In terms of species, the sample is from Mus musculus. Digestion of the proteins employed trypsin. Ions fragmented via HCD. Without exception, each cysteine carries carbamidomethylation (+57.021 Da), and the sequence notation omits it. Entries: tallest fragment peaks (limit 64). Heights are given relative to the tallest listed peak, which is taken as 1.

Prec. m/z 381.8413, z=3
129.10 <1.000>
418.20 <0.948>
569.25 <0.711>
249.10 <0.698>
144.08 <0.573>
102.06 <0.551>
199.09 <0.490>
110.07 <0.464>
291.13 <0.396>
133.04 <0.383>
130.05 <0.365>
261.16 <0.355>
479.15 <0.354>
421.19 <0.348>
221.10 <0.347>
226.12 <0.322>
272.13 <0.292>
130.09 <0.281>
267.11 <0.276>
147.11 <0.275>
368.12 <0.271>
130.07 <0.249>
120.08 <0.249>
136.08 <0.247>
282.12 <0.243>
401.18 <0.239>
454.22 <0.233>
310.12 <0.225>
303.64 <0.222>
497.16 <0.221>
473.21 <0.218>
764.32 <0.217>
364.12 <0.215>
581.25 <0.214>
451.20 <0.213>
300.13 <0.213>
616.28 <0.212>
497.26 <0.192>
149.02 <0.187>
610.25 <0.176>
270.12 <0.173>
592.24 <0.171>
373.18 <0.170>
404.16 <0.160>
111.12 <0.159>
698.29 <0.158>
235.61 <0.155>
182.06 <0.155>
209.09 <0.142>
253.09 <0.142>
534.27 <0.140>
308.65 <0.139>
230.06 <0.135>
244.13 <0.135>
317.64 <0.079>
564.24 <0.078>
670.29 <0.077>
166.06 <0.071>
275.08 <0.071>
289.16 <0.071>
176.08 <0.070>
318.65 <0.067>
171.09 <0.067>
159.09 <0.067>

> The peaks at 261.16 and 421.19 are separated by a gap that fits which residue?
The peaks are 160.03 apart, matching cysteine (C) with carbamidomethylation with residue mass 160.03.

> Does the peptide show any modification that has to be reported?
No, none.

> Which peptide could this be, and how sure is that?
IEHDDICNK 99%

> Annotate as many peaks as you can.
102.06 imm. E, 110.07 imm. H, 129.10 y1-H2O, 130.09 y1-NH3, 133.04 imm. C(cam), 147.11 y1, 244.13 y2-NH3, 261.16 y2, 404.16 y3-NH3, 421.19 y3, 451.20 y7++, 534.27 y4, 592.24 b5-H2O, 610.25 b5, 764.32 y6

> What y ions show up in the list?
y1, y2, y3, y4, y6 and y7.

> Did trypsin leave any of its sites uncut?
Zero missed sites.

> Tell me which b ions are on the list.
b5.

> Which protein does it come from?
Mitogen-activated protein kinase kinase kinase 21 (Map3k21, Q8VDG6), residues 259 to 267.